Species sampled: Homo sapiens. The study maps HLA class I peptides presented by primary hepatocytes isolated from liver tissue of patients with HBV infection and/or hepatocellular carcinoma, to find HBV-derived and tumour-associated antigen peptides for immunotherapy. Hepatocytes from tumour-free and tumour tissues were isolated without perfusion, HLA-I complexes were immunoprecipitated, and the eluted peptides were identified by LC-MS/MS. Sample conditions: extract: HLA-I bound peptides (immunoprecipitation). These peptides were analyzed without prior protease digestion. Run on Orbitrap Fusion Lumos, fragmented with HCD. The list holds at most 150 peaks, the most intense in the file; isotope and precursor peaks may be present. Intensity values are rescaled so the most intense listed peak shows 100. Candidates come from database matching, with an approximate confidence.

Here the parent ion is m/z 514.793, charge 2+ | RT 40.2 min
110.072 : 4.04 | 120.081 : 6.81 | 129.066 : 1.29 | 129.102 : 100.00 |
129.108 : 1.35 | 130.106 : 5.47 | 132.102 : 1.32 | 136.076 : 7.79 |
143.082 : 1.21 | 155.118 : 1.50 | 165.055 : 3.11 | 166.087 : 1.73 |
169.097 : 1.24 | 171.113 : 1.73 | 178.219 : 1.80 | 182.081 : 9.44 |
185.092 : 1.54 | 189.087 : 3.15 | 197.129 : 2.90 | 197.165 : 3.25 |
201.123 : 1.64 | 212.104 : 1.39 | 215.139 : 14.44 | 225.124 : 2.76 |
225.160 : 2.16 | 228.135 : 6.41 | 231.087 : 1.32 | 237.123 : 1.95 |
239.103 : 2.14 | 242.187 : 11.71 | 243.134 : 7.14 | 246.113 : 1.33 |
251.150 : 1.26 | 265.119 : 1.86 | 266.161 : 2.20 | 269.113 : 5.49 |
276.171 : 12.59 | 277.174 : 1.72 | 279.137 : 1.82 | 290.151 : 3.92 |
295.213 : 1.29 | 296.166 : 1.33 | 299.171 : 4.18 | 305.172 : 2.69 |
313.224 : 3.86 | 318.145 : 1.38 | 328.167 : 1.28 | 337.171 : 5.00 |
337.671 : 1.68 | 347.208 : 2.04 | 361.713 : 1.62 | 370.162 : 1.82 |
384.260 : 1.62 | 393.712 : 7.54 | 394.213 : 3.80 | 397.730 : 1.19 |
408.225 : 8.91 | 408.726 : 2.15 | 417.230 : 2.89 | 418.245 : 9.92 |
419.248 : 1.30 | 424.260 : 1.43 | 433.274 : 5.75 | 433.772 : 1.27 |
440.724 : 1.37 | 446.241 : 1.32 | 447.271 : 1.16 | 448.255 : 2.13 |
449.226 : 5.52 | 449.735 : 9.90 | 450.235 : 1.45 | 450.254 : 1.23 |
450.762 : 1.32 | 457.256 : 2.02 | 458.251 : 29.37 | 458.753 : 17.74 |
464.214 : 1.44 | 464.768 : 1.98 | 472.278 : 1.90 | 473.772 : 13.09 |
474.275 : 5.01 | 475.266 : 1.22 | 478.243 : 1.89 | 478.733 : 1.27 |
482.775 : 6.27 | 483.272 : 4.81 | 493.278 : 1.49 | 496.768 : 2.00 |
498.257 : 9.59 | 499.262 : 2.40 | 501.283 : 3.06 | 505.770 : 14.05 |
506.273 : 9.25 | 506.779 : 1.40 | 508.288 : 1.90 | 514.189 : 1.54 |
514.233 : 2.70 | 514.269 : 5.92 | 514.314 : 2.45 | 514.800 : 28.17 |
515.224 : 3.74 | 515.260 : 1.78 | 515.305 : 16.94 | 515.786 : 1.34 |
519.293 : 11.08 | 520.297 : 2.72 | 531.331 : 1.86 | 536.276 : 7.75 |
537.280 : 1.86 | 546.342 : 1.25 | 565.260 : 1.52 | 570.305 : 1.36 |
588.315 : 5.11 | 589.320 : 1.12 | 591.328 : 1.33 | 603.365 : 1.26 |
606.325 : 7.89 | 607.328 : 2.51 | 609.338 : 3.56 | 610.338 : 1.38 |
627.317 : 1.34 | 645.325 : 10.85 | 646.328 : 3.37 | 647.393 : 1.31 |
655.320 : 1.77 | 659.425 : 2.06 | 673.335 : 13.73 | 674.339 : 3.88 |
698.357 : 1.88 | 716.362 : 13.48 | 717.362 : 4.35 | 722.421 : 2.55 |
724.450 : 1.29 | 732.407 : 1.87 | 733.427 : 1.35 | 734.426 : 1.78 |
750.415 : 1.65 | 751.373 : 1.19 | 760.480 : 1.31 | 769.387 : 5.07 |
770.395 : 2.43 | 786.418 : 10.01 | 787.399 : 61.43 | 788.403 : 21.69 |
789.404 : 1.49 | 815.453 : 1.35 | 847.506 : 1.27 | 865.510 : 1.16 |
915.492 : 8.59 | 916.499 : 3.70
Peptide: IKAAFKTSY (0.99)
Theoretical neutral mass: 1027.5702 Da; Bond coverage: 8 of 8; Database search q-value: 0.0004; Protein: Annexin A7 (ANXA7, P20073); Organism: Homo sapiens
Explained peaks: 182.081 (y1) | 269.113 (y2) | 370.162 (y3) | 498.257 (y4) | 645.325 (y5) | 716.362 (y6) | 787.399 (y7) | 915.492 (y8) | 458.251 (y8 2+) | 242.187 (b2) | 313.224 (b3) | 384.260 (b4) | 531.331 (b5) | 659.425 (b6) | 847.506 (b8) | 424.260 (b8 2+) | 627.317 (y5-H2O) | 698.357 (y6-H2O) | 769.387 (y7-H2O) | 449.735 (y8-NH3 2+) | 225.160 (b2-NH3) | 295.213 (b3-H2O) | 290.151 (internal-AAF) | 347.208 (internal-AFK) | 418.245 (internal-KAAF) | 448.255 (internal-AFKT) | 120.081 (F immonium) | 136.076 (Y immonium) | 419.248 (internal-KAAF iso1) | 450.235 (y8-NH3 2+ iso1) | 458.753 (y8 2+ iso1) | 499.262 (y4 iso1) | 646.328 (y5 iso1) | 717.362 (y6 iso1) | 770.395 (y7-H2O iso1) | 788.403 (y7 iso1) | 789.404 (y7 iso2) | 916.499 (y8 iso1)